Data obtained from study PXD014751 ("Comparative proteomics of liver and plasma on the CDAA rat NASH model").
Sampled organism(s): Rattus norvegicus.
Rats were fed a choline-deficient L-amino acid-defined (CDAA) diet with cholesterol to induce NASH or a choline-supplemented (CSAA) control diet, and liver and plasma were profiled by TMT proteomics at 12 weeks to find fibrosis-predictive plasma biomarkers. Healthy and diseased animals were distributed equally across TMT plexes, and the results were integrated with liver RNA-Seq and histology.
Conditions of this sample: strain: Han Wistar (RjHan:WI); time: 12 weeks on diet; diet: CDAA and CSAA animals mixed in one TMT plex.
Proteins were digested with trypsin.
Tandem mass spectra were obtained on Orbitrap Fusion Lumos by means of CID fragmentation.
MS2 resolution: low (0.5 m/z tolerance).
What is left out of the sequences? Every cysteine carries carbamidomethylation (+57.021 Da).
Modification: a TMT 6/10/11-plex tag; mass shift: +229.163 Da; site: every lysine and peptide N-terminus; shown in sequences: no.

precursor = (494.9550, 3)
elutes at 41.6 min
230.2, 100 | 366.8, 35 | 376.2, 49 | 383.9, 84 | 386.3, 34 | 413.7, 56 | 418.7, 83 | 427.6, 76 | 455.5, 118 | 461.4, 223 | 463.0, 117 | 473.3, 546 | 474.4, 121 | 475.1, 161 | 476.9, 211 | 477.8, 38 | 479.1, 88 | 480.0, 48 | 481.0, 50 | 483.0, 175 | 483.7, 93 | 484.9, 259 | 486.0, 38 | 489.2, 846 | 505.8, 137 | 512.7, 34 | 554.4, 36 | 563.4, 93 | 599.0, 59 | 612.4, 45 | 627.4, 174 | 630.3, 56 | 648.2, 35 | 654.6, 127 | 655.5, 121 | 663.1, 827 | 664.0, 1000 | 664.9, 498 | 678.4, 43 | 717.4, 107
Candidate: GSQAGSHRPK 0.99
Mods: only the fixed ones
Matched intensity: 27%
Backbone bonds with an ion: 5 of 9
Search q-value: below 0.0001
Residues whose order the peaks leave open: S2-G5, H7-R8
Ion assignments:
y(1): 376.2
y(4)²⁺: 383.9
y(2): 473.3
precursor-H2O³⁺: 489.2
b(8)²⁺: 505.8
b(9)²⁺: 554.4
y(9)²⁺: 599.0
b(5): 630.3
b(6): 717.4